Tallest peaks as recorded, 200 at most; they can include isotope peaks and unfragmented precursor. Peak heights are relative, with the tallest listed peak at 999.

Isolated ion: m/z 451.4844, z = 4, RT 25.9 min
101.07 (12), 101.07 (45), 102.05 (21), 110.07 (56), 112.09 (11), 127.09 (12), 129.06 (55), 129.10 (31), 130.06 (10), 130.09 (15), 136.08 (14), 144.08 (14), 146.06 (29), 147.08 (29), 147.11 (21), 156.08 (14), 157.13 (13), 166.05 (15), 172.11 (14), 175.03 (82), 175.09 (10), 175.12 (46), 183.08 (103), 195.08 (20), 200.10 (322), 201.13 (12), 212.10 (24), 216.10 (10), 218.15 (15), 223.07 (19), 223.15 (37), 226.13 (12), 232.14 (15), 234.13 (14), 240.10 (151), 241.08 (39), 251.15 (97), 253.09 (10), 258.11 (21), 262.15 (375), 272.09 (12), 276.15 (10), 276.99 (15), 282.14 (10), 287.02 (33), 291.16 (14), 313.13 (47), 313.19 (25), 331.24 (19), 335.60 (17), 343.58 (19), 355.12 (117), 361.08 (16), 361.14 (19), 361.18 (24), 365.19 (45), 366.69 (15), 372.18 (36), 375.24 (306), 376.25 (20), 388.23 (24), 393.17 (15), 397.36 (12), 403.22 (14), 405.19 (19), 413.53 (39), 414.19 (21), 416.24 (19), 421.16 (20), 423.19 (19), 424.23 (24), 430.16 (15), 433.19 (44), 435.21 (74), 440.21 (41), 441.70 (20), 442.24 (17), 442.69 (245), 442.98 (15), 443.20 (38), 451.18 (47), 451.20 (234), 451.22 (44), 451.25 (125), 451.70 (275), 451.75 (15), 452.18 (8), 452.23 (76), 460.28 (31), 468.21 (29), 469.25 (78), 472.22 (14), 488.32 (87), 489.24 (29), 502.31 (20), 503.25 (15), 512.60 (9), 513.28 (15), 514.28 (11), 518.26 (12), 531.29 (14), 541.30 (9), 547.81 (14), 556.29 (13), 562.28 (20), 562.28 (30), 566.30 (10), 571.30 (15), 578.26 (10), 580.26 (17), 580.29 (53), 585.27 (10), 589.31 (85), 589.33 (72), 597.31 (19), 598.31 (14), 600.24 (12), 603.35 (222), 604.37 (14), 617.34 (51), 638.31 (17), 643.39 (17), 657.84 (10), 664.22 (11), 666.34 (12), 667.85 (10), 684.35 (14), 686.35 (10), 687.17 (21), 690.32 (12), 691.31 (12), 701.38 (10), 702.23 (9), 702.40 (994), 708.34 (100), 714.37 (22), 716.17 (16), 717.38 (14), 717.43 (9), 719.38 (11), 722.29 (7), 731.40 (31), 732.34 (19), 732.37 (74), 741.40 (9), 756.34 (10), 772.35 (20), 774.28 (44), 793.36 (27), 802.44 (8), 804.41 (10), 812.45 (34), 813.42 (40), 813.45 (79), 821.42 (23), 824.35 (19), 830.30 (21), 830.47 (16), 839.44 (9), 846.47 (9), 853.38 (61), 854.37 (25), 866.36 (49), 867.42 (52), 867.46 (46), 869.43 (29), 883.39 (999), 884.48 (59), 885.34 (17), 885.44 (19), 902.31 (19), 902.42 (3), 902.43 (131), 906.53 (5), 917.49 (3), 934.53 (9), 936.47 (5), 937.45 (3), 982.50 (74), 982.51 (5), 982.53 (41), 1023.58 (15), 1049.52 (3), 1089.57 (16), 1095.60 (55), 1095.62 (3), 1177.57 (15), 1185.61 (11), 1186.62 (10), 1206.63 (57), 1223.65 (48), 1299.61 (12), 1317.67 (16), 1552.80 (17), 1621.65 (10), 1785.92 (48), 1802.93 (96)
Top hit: HLGGSQQLLHN[+0.9840]KQEGR
Assignment confidence: good
Also possible: -
Calculated mass: 1801.9183 Da; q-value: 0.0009; Neutral mass: 1801.908 Da; Residues the ladder does not order: H1-L2, S5-Q6
Labelled peaks: 708.34 b7, 251.15 b2, 1802.93 precursor, 732.37 y6, 435.21 y7^2, 982.50 y8, 1206.63 y10-17, 110.07 imm. H, 1095.60 y9, 580.29 b6, 617.34 y5, 1223.65 y10, 175.12 y1, 365.19 b4, 223.15 a2, 489.24 y4, 869.43 y7, 361.18 y3, 821.42 b8, 102.05 imm. E, 562.28 b6-18, 1552.80 y14, 232.14 y2, 366.69 y6^2, 472.22 y4-17, 691.31 b7-17, 690.32 b7-18, 518.26 y14^3, 112.09 imm. R-17, 657.84 b12^2, 667.85 y11-17^2, 804.41 b8-17, 917.49 b9-17

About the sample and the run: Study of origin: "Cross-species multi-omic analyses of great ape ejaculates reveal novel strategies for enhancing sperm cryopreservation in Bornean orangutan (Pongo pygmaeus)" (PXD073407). Species in the dataset: Pan troglodytes and Pongo pygmaeus. Sample details: material: seminal plasma. For digestion, trypsin was used. Instrument = Orbitrap Fusion.